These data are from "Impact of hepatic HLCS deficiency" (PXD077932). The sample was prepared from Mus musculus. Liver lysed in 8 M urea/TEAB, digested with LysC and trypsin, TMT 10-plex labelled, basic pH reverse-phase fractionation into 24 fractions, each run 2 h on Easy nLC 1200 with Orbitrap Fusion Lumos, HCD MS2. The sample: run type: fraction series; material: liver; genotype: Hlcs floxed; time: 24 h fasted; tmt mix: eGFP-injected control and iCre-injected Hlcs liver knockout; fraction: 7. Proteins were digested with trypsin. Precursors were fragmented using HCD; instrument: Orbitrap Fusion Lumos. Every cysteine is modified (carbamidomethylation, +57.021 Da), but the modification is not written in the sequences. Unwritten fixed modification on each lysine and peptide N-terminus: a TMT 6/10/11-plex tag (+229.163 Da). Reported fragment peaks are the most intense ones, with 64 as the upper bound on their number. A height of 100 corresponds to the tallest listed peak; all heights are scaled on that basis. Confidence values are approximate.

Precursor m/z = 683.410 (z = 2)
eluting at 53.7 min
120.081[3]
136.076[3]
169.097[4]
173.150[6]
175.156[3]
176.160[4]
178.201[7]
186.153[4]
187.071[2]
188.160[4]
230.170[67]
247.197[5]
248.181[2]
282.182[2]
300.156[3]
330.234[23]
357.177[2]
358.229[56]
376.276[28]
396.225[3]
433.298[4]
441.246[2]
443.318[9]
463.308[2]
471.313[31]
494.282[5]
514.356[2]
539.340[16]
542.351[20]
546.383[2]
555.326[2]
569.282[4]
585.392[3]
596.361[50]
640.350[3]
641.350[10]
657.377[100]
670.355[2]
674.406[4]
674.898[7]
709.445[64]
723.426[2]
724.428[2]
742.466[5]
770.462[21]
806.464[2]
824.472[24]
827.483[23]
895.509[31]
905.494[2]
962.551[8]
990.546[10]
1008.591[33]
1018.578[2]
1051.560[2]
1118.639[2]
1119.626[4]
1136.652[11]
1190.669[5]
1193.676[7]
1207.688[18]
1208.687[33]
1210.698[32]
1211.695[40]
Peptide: QLADIGYK
Probability: 99%
Alternatives: nothing close
Molecular formula: C57[13C]8H106N12[15N]2O17
Explained intensity: 73%
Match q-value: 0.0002
Source protein: Cytochrome c oxidase assembly protein COX14 (Cox14, Q8BH51)
Measured neutral mass: 1364.805 Da
Order not fixed by the main ion series: none
Marked peaks: 136.076 -> imm. Y | 187.071 -> int AD | 230.170 -> whole tag | 300.156 -> int LAD | 330.234 -> a1 | 357.177 -> int ADIG | 358.229 -> b1 | 376.276 -> y1 | 443.318 -> a2 | 471.313 -> b2 | 514.356 -> a3 | 539.340 -> y2 | 542.351 -> b3 | 596.361 -> y3 | 640.350 -> b4-NH3 | 657.377 -> b4 | 674.406 -> precursor-H2O++ | 674.898 -> precursor-NH3++ | 709.445 -> y4 | 742.466 -> a5 | 770.462 -> b5 | 806.464 -> y5-H2O | 824.472 -> y5 | 827.483 -> b6 | 895.509 -> y6 | 962.551 -> a7 | 990.546 -> b7 | 1008.591 -> y7